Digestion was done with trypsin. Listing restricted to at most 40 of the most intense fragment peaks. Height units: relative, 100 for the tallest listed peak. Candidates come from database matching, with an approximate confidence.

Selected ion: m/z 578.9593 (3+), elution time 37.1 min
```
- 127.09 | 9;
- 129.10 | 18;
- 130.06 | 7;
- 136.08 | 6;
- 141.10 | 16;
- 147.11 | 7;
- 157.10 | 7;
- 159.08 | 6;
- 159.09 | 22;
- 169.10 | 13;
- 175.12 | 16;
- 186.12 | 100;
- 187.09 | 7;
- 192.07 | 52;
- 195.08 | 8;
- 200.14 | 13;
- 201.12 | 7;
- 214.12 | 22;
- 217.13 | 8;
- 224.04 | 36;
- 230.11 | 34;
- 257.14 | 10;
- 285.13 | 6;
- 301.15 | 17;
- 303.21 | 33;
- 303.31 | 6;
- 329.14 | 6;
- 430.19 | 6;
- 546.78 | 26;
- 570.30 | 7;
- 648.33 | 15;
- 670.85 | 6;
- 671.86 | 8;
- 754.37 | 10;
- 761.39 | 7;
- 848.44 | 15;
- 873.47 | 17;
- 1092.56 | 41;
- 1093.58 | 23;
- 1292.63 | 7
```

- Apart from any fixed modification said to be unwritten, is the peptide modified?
  Negative.

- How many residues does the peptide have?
  Its length is 15 residues.

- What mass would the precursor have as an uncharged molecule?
  1733.856 Da, where the mass equals 3 times (m/z − 1.00728).

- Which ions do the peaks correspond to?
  {"186.12": "a(2)", "1092.56": "y(9)", "230.11": "int. TQ", "303.21": "y(2)", "546.78": "y(9)^2", "214.12": "b(2)", "301.15": "int. TQA", "175.12": "y(1)", "648.33": "y(5)", "848.44": "y(7)", "761.39": "y(13)^2", "1292.63": "y(11)", "201.12": "int. VT", "430.19": "int. TQAE", "329.14": "int. QAE"}

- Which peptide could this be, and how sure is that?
  NVTQAEPFSLETDKR, confident